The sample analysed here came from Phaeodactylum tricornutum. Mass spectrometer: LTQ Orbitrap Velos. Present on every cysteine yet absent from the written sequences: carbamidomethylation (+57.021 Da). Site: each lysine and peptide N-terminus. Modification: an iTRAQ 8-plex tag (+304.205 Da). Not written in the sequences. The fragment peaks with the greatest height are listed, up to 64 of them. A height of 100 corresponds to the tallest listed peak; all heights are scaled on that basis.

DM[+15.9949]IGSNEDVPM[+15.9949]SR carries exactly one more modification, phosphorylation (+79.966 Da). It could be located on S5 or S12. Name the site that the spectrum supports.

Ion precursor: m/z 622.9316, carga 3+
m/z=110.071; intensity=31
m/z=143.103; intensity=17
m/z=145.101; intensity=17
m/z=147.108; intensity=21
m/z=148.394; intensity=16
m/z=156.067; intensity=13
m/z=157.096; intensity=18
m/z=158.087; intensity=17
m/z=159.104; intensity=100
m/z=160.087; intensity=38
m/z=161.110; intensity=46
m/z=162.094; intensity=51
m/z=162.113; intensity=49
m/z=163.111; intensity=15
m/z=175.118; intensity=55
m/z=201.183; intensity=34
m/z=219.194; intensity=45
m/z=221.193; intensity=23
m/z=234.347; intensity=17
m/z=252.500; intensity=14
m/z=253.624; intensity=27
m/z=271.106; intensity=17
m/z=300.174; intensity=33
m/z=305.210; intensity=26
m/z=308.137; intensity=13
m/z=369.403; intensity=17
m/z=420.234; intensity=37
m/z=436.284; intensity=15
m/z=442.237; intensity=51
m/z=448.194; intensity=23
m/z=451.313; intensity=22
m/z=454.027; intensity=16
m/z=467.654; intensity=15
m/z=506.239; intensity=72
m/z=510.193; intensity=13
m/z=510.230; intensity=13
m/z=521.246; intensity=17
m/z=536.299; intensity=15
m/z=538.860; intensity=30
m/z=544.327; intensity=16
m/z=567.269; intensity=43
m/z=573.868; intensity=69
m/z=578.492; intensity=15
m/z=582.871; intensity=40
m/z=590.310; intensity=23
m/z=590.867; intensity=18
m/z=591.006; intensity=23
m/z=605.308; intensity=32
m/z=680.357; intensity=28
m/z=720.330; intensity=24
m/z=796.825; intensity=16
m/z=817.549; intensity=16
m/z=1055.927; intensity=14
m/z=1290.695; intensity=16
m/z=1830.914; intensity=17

y4++ at 253.624, y4 at 506.239 and y5 at 605.308: consistent with S5, not with S12. The residue carrying it is S5: DM[+15.9949]IGS[+79.9663]NEDVPM[+15.9949]SR.

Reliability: very likely
Competing matches: DM[+15.9949]IGS[+79.9663]NEDVP[+15.9949]MSR (long shot)
Ion assignments (first sequence):
- 175.118: y1
- 253.624: y4++
- 305.210: whole tag
- 420.234: b1
- 442.237: y4-CH4SO
- 506.239: y4
- 567.269: b2
- 605.308: y5
- 680.357: b3
- 720.330: y6